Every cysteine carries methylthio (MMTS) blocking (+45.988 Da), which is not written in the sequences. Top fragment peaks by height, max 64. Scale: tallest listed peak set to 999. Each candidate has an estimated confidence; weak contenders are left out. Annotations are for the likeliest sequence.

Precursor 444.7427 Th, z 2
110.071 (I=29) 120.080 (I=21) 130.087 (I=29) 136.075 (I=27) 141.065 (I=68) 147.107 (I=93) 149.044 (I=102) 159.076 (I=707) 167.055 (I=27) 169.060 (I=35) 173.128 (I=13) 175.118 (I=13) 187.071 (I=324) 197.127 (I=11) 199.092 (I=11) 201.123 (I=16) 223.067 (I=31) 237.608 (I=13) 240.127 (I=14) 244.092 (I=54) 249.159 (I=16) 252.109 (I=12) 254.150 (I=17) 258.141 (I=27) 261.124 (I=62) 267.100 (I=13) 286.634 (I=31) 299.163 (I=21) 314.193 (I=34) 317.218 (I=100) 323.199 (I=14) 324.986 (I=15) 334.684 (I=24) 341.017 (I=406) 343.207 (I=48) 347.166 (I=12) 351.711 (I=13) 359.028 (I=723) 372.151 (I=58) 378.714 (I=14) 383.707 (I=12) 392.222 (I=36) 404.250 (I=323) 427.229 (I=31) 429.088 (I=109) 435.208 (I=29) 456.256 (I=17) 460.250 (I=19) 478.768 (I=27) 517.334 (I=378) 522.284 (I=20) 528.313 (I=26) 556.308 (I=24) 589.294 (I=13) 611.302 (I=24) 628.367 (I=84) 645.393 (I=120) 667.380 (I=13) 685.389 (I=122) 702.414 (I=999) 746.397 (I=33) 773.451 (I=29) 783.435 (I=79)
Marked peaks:
ion	m/z
y1-NH3	130.087
a2	159.076
b2-H2O	169.060
int. IS-CO	173.128
b2	187.071
int. IS	201.123
b3	244.092
y6-H2O++	314.193
y3	317.218
y6++	323.199
y7++	351.711
b4	372.151
y8-NH3++	378.714
y4	404.250
y5	517.334
y6-NH3	628.367
y6	645.393
y7-NH3	685.389
y7	702.414
y8	773.451
Call: DAGQISGLK [firm, 99%]
PTMs: none
Monoisotopic mass: 887.4712 Da
Error: -0.4 ppm
Intensity explained: 59%
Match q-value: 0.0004
Measured neutral mass: 887.471 Da
Order not fixed by the main ion series: G7-K9

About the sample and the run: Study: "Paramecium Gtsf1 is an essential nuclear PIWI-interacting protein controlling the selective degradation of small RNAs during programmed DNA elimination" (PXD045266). Organism of origin: Paramecium triaurelia. Anti-FLAG M2 agarose IP of whole-cell lysates; on-bead TCEP/MMTS reduction-alkylation and trypsin digestion; nano-LC RP-18 (0-35% ACN, 160 min) on an Orbitrap Elite with data-dependent MS/MS; label-free quantification. The sample: strain: 51; material: whole cells; time: about 1.5 h before onset of autogamy; extract: anti-FLAG immunoprecipitation. Enzymatic digestion was performed using trypsin. The instrument in this experiment was LTQ Orbitrap Elite.